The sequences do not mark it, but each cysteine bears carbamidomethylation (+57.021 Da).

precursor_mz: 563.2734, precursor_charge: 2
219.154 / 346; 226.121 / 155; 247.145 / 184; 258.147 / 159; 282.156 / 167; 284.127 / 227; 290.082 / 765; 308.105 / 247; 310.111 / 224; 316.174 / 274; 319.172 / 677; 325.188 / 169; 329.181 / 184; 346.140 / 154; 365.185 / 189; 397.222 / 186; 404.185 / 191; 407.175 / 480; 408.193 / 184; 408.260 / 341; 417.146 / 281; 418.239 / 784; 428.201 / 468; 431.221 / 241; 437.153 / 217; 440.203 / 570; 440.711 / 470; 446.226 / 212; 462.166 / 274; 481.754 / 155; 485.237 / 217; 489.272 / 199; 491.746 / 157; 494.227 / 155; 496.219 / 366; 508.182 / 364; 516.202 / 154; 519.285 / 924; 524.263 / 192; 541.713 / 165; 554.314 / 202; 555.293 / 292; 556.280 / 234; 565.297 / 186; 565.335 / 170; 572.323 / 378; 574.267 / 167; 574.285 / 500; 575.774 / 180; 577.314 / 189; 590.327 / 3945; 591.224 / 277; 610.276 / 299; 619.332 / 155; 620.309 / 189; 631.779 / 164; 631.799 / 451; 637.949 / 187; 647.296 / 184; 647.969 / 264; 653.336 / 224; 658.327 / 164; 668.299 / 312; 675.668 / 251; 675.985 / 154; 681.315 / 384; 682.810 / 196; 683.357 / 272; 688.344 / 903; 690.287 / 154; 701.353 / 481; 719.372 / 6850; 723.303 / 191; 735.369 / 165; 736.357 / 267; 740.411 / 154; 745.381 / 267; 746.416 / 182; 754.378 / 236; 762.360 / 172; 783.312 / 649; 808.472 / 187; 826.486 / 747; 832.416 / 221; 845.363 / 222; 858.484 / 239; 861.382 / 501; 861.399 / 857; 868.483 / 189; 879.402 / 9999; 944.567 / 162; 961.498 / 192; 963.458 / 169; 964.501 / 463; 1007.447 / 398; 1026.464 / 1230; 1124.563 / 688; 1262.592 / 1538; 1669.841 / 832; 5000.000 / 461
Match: VFCEATVGSR
Est. probability: 99%
Alternatives: none
Chemical formula: C47H76N14O16S
Mass error: +3.4 ppm
Intensity explained: 55%
Bond coverage: 7 of 9
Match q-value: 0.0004
Neutral mass: 1124.532 Da
Fragment ions:
ion	m/z
y8	879.40
y7	719.37
y6	590.33
y9	1026.46
y5	519.29
y4	418.24
int CE	290.08
y3	319.17
y8++	440.20
y8-H2O	861.38
y7-H2O	701.35
b3	407.18
y6-H2O	572.32
int CEAT	462.17
int FC	308.11
int FCE	437.15
b2	247.15
int ATVG	329.18
int TVG	258.15
b6-H2O	690.29

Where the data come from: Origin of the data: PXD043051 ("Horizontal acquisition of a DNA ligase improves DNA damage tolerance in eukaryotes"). The sample was taken from Adineta vaga. Sample conditions: material: whole animal soluble protein extract. The protein sample was treated with trypsin for digestion. Measurements were performed with timsTOF Pro as the instrument.